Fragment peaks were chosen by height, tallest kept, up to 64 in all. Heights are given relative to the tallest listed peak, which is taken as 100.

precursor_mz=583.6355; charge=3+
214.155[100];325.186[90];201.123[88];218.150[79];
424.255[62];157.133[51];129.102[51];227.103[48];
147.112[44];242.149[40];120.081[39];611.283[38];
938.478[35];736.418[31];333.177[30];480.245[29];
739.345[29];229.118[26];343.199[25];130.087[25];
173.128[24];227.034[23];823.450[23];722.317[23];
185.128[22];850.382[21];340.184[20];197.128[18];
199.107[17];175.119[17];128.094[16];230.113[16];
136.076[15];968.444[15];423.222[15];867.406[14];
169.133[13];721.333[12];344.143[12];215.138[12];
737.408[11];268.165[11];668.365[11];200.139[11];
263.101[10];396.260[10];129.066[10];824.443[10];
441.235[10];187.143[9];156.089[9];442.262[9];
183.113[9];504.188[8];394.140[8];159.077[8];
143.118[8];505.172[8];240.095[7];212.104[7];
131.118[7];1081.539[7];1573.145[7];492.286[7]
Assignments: 147.112 -> y1 | 218.150 -> y2 | 333.177 -> y3 | 480.245 -> y4 | 611.283 -> y5 | 739.345 -> y6 | 867.406 -> y7 | 968.444 -> y8 | 1081.539 -> y9 | 129.066 -> b1 | 242.149 -> b2 | 343.199 -> b3 | 442.262 -> b4 | 668.365 -> b6 | 129.102 -> y1-H2O | 130.087 -> y1-NH3 | 200.139 -> y2-H2O | 201.123 -> y2-NH3 | 721.333 -> y6-H2O | 722.317 -> y6-NH3 | 850.382 -> y7-NH3 | 325.186 -> b3-H2O | 424.255 -> b4-H2O | 214.155 -> a2 | 169.133 -> int. VP-CO | 187.143 -> int. LT-CO | 197.128 -> int. VP | 199.107 -> int. PE-CO | 212.104 -> int. TQ-H2O | 215.138 -> int. LT | 227.103 -> int. PE | 230.113 -> int. TQ | 263.101 -> int. FD | 340.184 -> int. PEL | 394.140 -> int. MFD | 441.235 -> int. PELT | 120.081 -> imm. F
Proposed sequence: (+57.02)-ALTVPELTQQMFDAK
Confidence: 0.90
Close rivals: none in contention
PTMs: carbamidomethylation on the N-terminus; Chemical formula: C77H125N19O25S; Theoretical neutral mass: 1747.8815 Da; Precursor error: +1.8 ppm; Share of listed intensity explained: 72%; Cleavages seen: 13 of 14; Residues the ladder does not order: P5-E6

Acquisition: Organism(s): Homo sapiens. Conditions of this sample: strain: HepG2-NTCP-K7; material: cell extract; time: 5 min; extract: streptavidin bead pull-down, urea elution. Protease used: trypsin. Mass spectrometer: Orbitrap Exploris 480. Fragmentation method: HCD.